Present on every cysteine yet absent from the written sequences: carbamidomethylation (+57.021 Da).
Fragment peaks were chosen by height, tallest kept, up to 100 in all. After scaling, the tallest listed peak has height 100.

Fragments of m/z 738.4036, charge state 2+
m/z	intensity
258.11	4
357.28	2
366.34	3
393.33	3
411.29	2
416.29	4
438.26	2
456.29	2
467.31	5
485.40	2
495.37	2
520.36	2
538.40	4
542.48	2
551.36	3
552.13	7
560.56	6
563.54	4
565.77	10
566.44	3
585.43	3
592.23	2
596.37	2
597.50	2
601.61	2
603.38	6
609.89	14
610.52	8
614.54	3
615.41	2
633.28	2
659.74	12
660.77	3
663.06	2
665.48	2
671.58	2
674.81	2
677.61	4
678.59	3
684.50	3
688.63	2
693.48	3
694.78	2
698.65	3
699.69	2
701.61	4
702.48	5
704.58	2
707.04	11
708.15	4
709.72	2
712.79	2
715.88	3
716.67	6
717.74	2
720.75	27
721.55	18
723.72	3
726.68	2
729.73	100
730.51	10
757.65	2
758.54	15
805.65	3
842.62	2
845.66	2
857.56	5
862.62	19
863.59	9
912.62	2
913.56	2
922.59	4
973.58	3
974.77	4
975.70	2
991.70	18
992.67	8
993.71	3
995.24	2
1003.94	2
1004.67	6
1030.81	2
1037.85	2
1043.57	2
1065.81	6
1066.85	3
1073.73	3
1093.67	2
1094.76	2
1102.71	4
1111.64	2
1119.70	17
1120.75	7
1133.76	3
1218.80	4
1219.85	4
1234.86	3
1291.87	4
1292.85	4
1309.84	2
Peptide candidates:
* SAVVQEGQNFLKR (prob. 0.99)
Mods: none
Calculated mass: 1474.7892 Da
Protein: 1-pyrroline-5-carboxylate dehydrogenase (rocA, A6QK44)
Position in protein: 270-282
Observed mass: 1474.793 Da
Explained peaks: 258.11 is b3, 357.28 is b4, 416.29 is y3, 467.31 is b5-H2O, 485.40 is b5, 563.54 is y4, 609.89 is y10(2+), 614.54 is b6, 659.74 is y11(2+), 677.61 is y5, 729.73 is precursor-H2O(2+), 805.65 is y6, 862.62 is y7, 863.59 is y7 iso1, 973.58 is y8-H2O, 991.70 is y8, 992.67 is y8 iso1, 1043.57 is b10-NH3, 1102.71 is y9-NH3, 1119.70 is y9, 1120.75 is y9 iso1, 1218.80 is y10, 1219.85 is y10 iso1

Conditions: The sample comes from Staphylococcus aureus subsp. aureus str. Newman. The study examines how a T-box riboswitch and RNase III/RNase J-mediated RNA decay control the methionine biosynthesis operon metICFE-mdh in Staphylococcus aureus. For proteomics, bacteria grown in chemically defined medium without methionine were given methionine and sampled over time, both for label-free protein quantification and for protein half-life determination by a SILAC-style heavy/light arginine and lysine medium switch. The digestion used trypsin. Fragmentation was done with CID. Expect fragment mass errors of up to 0.5 m/z.